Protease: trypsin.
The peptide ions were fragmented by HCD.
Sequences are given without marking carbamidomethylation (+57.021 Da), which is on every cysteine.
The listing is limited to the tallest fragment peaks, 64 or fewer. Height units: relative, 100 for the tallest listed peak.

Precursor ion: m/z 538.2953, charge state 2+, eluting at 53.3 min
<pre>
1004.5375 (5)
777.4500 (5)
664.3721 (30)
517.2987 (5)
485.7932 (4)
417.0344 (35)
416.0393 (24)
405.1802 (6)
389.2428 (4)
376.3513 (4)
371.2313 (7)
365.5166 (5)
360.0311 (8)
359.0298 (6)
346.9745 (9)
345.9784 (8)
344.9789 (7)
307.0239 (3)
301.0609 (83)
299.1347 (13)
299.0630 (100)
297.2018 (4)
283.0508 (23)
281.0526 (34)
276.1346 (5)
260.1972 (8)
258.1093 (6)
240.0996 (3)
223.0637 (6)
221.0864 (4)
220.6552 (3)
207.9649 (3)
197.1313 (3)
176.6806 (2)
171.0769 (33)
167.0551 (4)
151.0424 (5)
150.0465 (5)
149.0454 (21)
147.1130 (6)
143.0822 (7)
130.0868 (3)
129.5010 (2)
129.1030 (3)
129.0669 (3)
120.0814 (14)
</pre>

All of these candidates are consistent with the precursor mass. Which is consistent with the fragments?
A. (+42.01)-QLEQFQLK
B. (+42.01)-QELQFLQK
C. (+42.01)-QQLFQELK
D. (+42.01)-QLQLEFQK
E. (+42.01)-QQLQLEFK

C, which is (+42.01)-QQLFQELK. Per candidate, the matched b and y ions number 3 for A, 2 for B, 8 for C, 3 for D and 5 for E.

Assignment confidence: 99%
Marked peaks: y1 = 147.1130 | y2 = 260.1972 | y3 = 389.2428 | y4 = 517.2987 | y5 = 664.3721 | y6 = 777.4500 | b1 = 171.0769 | b2 = 299.1347 | y1-H2O = 129.1030 | y1-NH3 = 130.0868 | y3-H2O = 371.2313 | a1 = 143.0822 | int(FQE) = 405.1802 | imm(F) = 120.0814